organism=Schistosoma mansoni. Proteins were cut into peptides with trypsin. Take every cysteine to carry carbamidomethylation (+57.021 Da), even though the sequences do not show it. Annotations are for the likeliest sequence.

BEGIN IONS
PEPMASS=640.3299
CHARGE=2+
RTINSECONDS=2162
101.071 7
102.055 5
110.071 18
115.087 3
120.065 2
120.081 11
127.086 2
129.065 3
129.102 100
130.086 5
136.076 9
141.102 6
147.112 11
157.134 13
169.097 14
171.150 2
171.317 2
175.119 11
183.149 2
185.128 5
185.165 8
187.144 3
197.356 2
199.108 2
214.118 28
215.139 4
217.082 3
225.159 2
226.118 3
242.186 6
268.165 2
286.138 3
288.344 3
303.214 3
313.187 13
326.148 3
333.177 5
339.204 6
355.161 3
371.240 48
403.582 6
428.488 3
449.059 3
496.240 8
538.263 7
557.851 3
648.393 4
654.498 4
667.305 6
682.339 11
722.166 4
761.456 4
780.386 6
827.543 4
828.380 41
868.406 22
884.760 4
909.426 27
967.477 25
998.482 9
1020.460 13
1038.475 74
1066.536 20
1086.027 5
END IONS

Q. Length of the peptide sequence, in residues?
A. 12 residues.

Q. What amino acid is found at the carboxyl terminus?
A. Lysine (K).

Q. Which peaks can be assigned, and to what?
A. 147.112 (y1 +K) | 333.177 (y3 +GE) | 496.240 (y4 +Y) | 682.339 (y6 +SV) | 868.406 (y8 +GE) | 967.477 (y9 +V) | 1066.536 (y10 +V) | 214.118 (b2 +NV) | 313.187 (b3 +V) | 129.102 (y1-H2O) | 130.086 (y1-NH3) | 286.138 (internal VGE) | 102.055 (immonium E) | 136.076 (immonium Y)

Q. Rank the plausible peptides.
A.
1) NVVVGESVYGEK: 99%

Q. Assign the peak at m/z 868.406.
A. That peak, m/z 868.406, is y8: the last 8 residues (GESVYGEK), charge 1+.

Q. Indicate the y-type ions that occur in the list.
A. y1, y3, y4, y6, y8, y9 and y10.